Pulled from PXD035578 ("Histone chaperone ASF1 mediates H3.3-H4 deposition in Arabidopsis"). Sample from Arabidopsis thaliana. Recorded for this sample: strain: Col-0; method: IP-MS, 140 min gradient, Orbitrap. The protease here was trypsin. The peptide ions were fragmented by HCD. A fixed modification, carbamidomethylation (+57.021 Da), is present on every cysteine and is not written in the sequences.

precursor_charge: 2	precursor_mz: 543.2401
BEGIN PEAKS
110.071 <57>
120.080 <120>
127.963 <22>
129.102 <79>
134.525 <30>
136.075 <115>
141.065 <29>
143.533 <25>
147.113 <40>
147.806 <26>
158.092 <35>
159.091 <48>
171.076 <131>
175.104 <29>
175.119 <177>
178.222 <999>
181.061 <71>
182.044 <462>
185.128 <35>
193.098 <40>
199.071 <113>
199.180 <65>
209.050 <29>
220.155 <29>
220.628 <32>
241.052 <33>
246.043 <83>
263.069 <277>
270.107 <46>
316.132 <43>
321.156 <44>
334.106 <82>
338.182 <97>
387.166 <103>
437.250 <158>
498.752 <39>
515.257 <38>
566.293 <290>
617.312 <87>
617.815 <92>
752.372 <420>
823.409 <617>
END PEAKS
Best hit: DM[Oxidation]AWEVYR (confidence 99%)
Elemental formula: C48H68N12O15S
Calculated monoisotopic mass: 1084.4648 Da
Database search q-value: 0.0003
Ion assignments:
136.075,immonium Y
158.092,y1-17
159.091,immonium W
175.119,y1
199.071,b2-64
263.069,b2
270.107,b3-64
321.156,y2-17
334.106,b3
338.182,y2
387.166,AWE internal
437.250,y3
566.293,y4
752.372,y5
823.409,y6